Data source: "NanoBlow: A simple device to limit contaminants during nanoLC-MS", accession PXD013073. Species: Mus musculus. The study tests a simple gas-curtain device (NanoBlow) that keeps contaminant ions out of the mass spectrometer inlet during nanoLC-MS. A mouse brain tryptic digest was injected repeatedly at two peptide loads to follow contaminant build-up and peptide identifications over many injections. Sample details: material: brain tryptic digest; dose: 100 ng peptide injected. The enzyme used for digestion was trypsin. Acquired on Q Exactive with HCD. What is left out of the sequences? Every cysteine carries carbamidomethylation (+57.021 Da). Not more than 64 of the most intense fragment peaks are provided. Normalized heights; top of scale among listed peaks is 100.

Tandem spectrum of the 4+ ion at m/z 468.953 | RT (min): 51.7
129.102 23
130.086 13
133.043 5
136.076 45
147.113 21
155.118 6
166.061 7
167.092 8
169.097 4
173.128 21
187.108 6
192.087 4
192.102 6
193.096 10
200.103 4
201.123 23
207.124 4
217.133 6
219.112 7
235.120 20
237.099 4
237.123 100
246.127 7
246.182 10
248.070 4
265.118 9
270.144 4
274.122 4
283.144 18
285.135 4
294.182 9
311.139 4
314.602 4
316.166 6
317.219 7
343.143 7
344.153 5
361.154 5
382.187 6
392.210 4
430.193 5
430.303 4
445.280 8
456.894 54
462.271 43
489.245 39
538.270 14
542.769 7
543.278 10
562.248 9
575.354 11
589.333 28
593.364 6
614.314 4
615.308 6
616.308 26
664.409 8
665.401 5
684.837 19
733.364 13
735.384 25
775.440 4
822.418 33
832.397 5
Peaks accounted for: -
Ranked matches: no reliable match
Observed mass: 1871.783 Da